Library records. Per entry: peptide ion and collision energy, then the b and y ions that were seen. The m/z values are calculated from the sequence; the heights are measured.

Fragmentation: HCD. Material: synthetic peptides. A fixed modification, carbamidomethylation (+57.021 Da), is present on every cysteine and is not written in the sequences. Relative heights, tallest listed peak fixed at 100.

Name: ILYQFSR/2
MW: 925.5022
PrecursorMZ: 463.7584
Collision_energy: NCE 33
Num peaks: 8
175.119 9 y1
227.175 13 b2
262.151 3 y2
350.674 1 y5(2+)
409.219 16 y3
537.278 23 y4
700.341 100 y5
813.425 35 y6

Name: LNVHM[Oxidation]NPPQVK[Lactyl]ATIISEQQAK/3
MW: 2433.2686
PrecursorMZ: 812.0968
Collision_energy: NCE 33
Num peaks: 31
147.113 15 y1
218.150 10 y2
228.134 12 b2
346.208 16 y3
363.174 4 b6(2+)
411.700 11 b7(2+)
460.226 15 b8(2+)
464.262 11 b4
474.267 17 y4
524.256 37 b9(2+)
573.790 12 b10(2+)
603.310 17 y5
611.297 18 b5
673.848 24 b11(2+)
690.342 88 y6
709.366 10 b12(2+)
725.340 83 b6
759.890 7 b13(2+)
803.426 100 y7
806.949 3 y14(2+)
822.393 15 b7
855.475 13 y15(2+)
916.510 38 y8
919.445 5 b8
1017.557 67 y9
1047.504 34 b9
1088.595 81 y10
1146.572 51 b10
1288.711 29 y11
1346.688 5 b11
1387.779 15 y12

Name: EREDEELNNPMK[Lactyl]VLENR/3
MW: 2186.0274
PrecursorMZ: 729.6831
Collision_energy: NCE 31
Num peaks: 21
175.119 100 y1
286.151 5 b2
289.162 18 y2
418.204 8 y3
508.220 9 b8(2+)
529.787 35 y8(2+)
530.221 6 b4
531.289 35 y4
565.241 4 b9(2+)
630.357 44 y5
659.263 6 b5
764.893 2 y12(2+)
788.306 17 b6
830.473 12 y6
901.390 11 b7
961.514 15 y7
1015.433 38 b8
1058.566 17 y8
1129.476 22 b9
1172.609 5 y9
1357.569 11 b11